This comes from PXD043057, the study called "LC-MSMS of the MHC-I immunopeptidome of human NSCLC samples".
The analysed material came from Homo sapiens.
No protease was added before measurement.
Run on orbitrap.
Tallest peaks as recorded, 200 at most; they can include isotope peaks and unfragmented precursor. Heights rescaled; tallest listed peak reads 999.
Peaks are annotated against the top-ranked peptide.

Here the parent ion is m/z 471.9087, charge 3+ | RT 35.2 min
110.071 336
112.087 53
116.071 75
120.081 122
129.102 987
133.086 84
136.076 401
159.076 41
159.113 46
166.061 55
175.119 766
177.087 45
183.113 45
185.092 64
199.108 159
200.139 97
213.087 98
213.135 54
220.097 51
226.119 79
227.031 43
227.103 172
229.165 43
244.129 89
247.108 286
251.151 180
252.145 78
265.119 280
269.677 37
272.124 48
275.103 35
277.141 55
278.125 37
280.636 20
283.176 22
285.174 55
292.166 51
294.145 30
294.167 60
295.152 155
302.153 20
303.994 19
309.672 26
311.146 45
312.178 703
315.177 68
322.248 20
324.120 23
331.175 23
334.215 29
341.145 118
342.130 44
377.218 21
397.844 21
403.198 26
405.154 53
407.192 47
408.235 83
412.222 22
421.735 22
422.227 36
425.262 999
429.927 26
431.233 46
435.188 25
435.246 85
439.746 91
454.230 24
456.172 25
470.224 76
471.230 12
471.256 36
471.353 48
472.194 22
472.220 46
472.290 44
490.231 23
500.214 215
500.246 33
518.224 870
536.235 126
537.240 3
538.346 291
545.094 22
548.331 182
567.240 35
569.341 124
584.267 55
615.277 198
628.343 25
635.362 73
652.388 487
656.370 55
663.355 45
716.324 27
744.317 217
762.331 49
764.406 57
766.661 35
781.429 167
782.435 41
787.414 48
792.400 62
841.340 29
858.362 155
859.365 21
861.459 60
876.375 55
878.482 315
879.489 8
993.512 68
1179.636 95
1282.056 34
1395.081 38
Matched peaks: {"175.119": "y1", "312.178": "y2", "425.262": "y3", "213.135": "y3++", "538.346": "y4", "269.677": "y4++", "652.388": "y5", "781.429": "y6", "878.482": "y7", "439.746": "y7++", "993.512": "y8", "536.235": "b4", "762.331": "b6", "876.375": "b7", "294.167": "y2-H2O", "295.152": "y2-NH3", "408.235": "y3-NH3", "635.362": "y5-NH3", "764.406": "y6-NH3", "861.459": "y7-NH3", "431.233": "y7-NH3++", "275.103": "b2-H2O", "403.198": "b3-H2O", "518.224": "b4-H2O", "615.277": "b5-H2O", "744.317": "b6-H2O", "858.362": "b7-H2O", "265.119": "a2", "185.092": "internal DP-CO", "199.108": "internal PE-CO", "213.087": "internal DP", "227.103": "internal PE", "244.129": "internal KD", "251.151": "internal LH", "292.166": "internal YK", "324.120": "internal DPE-H2O", "341.145": "internal PEN", "342.130": "internal DPE", "407.192": "internal YKD", "454.230": "internal PENI", "456.172": "internal DPEN", "470.224": "internal KDPE", "110.071": "immonium H", "112.087": "immonium R-NH3", "136.076": "immonium Y", "471.230": "internal KDPE iso1", "537.240": "b4 iso1", "782.435": "y6 iso1", "859.365": "b7-H2O iso1", "879.489": "y7 iso1"}
Possible identities:
  EYKDPENILHR | 0.99
Modified residues: none | Elemental formula: C62H96N18O20 | Theoretical neutral mass: 1412.7048 Da | Mass error: -0.4 ppm | Explained intensity: 66% | Bonds covered: 8 of 10 | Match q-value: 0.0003 | From protein: Conserved oligomeric Golgi complex subunit 6 (COG6, Q9Y2V7) | Residues: 637-647 | Observed mass: 1412.704 Da